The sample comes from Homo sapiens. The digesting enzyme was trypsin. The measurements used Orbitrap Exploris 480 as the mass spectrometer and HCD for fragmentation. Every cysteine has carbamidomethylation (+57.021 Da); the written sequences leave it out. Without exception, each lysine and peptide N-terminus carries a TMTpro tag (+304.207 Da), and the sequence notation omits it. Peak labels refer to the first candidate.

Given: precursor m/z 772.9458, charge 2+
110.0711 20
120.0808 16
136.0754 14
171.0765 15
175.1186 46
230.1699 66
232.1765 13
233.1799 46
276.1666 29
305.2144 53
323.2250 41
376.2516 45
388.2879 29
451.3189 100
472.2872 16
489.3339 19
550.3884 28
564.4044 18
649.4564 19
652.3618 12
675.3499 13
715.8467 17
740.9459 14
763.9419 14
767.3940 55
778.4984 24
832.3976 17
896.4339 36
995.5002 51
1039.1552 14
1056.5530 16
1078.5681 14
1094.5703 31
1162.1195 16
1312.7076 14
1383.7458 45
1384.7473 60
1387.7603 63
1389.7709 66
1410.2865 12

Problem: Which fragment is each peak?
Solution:
451.3189  y1
550.3884  y2
649.4564  y3
778.4984  y4
1056.5530  y6
376.2516  b1
489.3339  b2
652.3618  b3
767.3940  b4
896.4339  b5
995.5002  b6
1094.5703  b7
763.9419  p-18^2
305.2144  whole tag

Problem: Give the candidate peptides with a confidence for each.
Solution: ALM[+31.9898]DEVVK
Conf.: high